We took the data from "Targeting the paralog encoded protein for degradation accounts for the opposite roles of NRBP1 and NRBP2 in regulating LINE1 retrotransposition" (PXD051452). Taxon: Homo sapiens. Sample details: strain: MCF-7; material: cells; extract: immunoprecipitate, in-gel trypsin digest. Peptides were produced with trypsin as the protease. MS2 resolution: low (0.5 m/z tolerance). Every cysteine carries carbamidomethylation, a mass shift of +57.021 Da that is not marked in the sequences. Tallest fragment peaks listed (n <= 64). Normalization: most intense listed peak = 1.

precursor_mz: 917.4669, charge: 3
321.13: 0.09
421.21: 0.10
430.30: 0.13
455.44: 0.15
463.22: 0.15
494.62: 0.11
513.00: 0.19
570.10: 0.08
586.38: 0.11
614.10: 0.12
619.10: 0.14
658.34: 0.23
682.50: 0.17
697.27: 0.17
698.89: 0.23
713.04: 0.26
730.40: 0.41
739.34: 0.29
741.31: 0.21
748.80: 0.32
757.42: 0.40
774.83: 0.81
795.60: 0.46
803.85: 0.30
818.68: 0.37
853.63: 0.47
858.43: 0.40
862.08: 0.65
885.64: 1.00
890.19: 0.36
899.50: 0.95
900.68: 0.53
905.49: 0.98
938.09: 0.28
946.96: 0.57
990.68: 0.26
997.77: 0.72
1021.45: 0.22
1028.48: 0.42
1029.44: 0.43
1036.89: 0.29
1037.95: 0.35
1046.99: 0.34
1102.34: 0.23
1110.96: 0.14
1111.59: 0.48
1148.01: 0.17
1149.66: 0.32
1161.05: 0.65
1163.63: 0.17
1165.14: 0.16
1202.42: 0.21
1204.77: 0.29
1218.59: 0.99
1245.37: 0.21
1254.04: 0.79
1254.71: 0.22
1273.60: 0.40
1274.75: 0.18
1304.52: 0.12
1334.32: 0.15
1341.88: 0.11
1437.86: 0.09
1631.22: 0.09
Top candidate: NHEEEVKGLQ[+0.9840]AQIASSGLTVEVDAPK (50%); else N[+0.9840]HEEEVKGLQAQIASSGLTVEVDAPK (35%); else NHEEEVKGLQAQ[+0.9840]IASSGLTVEVDAPK (10%)
Protein match: Keratin, type I cytoskeletal 18 (KRT18, P05783) | Neutral mass: 2749.379 Da
Identified fragments for the leading candidate: 430.30 = y4+, 619.10 = b11++, 658.34 = y6+, 730.40 = b13-H2O++, 739.34 = b13++ or y7-H2O+, 757.42 = y7+, 774.83 = b14++, 818.68 = b15++, 858.43 = y8+, 862.08 = b16++, 890.19 = b17++, 938.09 = b18-H2O++, 946.96 = b18++, 997.77 = b19++, 1028.48 = y10+, 1037.95 = b20-H2O++, 1046.99 = b20++, 1111.59 = b21++, 1161.05 = b22++, 1202.42 = y12+, 1218.59 = b23++, 1254.04 = b24++, 1273.60 = y13+, 1274.75 = y13+ 13C